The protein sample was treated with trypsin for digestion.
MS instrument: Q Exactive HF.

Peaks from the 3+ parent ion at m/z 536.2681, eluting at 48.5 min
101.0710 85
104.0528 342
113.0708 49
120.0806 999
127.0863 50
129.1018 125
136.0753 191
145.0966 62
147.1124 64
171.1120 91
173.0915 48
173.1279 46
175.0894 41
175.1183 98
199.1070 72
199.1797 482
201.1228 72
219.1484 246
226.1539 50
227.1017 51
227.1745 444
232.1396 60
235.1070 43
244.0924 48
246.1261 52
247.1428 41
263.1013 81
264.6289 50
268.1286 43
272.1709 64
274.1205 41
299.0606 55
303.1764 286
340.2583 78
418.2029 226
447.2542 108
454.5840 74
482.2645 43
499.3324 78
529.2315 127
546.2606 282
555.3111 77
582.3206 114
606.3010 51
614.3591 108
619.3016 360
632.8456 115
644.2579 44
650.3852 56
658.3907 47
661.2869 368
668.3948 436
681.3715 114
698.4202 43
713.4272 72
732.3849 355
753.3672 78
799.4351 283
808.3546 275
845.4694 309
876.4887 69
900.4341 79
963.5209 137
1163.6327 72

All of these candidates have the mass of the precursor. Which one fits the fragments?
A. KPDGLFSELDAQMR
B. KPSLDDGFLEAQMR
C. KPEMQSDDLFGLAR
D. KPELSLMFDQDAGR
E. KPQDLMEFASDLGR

The answer is D.

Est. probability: 99%
What each peak is:
Q immonium	101.0710
M immonium	104.0528
F immonium	120.0806
int. LS-28	173.1279
y1	175.1183
int. PE-28	199.1070
int. LS	201.1228
b2	226.1539
int. PE	227.1017
y2	232.1396
int. FD-28	235.1070
int. DQ	244.0924
int. FD	263.1013
y5-18^2	264.6289
y3	303.1764
y4	418.2029
y5-17	529.2315
y5	546.2606
b5	555.3111
y6-17	644.2579
b6-18	650.3852
y6	661.2869
b6	668.3948
b7	799.4351
y7	808.3546
Probable second peptide in the scan: FVPTSLSYVDKVPR/3 at m/z 536.63, with b2 247.1428, y2 272.1709, y4 499.3324, y5 614.3591, y6 713.4272, b7 732.3849, y7 876.4887, y8 963.5209, y10 1163.6327